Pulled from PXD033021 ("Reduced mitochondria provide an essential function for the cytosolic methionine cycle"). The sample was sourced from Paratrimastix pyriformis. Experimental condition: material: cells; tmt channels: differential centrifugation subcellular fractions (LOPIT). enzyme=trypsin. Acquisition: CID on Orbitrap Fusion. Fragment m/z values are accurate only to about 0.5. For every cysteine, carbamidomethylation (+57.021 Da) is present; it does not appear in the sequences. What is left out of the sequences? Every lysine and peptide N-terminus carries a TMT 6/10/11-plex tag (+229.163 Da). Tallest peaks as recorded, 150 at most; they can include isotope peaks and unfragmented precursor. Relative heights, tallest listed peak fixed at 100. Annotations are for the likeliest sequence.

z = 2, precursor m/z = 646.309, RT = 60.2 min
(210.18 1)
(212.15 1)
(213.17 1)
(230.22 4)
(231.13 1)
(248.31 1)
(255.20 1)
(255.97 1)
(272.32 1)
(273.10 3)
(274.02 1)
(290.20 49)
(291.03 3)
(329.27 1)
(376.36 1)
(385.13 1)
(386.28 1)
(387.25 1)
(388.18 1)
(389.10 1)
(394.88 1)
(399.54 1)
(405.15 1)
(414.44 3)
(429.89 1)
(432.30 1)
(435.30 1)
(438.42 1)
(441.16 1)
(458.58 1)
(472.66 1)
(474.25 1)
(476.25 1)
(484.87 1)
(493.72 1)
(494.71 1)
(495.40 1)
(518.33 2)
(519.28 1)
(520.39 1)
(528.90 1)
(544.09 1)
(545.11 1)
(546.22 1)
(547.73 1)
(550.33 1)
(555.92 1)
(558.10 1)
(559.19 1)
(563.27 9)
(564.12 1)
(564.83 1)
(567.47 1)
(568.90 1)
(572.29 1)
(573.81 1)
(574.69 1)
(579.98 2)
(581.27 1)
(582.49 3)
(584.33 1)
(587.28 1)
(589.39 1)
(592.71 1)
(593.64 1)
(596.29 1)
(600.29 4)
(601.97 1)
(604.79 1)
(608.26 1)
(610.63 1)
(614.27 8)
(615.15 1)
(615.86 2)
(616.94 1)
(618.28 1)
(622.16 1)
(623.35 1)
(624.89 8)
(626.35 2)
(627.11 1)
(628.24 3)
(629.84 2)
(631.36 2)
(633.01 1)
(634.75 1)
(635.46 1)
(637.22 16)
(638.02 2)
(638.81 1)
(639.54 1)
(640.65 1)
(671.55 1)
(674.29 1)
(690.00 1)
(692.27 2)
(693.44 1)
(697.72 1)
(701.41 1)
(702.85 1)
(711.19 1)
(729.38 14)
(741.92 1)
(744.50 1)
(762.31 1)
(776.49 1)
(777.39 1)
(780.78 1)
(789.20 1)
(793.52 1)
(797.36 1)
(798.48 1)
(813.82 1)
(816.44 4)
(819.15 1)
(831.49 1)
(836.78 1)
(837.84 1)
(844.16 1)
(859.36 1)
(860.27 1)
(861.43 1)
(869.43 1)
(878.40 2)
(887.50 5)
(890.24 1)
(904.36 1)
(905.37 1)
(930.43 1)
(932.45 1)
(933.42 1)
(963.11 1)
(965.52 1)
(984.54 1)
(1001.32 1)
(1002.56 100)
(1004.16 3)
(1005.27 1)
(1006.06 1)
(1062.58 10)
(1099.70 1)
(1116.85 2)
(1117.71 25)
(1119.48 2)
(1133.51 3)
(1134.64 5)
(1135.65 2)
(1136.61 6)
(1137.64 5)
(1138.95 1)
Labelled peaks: 290.20 (y2 +DR); 563.27 (y5 +SAD); 878.40 (y7 +WE); 414.44 (b2 +PS); 600.29 (b3 +W); 729.38 (b4 +E); 816.44 (b5 +S); 887.50 (b6 +A); 1002.56 (b7 +D); 1117.71 (b8 +D); 582.49 (b3-18); 637.22 (p-18(2+)); 564.12 (y5 iso1)
Putative peptide: PSWESADDR
Est. probability: 99%
Next best: -
Elemental formula: C52[13C]4H83N14[15N]O20
Protein match: Myb-like domain-containing protein (PAPYR_9068, A0ABQ8U989)
Location: 218-226
Organism: Paratrimastix pyriformis